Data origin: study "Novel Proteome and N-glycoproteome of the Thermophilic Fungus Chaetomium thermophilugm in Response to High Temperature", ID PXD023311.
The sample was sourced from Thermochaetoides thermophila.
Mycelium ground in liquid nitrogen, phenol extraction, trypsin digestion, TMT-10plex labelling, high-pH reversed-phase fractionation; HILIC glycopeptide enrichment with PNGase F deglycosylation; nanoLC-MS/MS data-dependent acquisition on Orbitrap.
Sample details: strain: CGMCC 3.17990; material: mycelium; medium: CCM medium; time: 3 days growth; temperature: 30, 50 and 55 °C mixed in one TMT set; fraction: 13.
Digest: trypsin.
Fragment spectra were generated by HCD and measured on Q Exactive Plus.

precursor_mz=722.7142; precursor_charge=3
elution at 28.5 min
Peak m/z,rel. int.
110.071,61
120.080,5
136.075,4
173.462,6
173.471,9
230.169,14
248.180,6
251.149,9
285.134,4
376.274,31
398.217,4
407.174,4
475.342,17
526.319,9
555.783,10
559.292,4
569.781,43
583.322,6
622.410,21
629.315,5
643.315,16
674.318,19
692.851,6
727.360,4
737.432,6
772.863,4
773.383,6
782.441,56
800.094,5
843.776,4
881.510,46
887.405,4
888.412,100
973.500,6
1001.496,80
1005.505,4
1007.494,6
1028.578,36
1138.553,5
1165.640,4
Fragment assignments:
m/z 376.274: y1+
m/z 475.342: y2+
m/z 622.410: y3+
m/z 782.441: y4+
m/z 881.510: y5+
m/z 1028.578: y6+
m/z 1165.640: y7+
m/z 583.322: y7++
m/z 559.292: b3+
m/z 674.318: b4+
m/z 773.383: b5+
m/z 888.412: b6+
m/z 1001.496: b7+
m/z 1138.553: b8+
m/z 569.781: b8++
m/z 643.315: b9++
m/z 692.851: b10++
m/z 772.863: b11++
m/z 973.500: a7+
m/z 251.149: int. LH
m/z 285.134: int. HF
m/z 398.217: int. LHF
m/z 407.174: int. FVC[Carbamidomethyl]
m/z 110.071: Imm-H
m/z 120.080: Imm-F
m/z 230.169: whole tag
Sequence: [TMT6plex]-AEEDVDLHFVC[Carbamidomethyl]FVK[TMT6plex]
Est. probability: 99%
PTMs: a TMT 6/10/11-plex tag on the N-terminus, carbamidomethylation on C11 and a TMT 6/10/11-plex tag on K14; Molecular formula: C93[13C]8H154N20[15N]2O28S; Monoisotopic mass: 2165.1233 Da; Precursor error: -1.2 ppm; Bonds covered: 11 of 13; Protein match: Ubiquitin carboxyl-terminal hydrolase (CTHT_0032880, G0S5G5); Order not fixed by the main ion series: A1-E3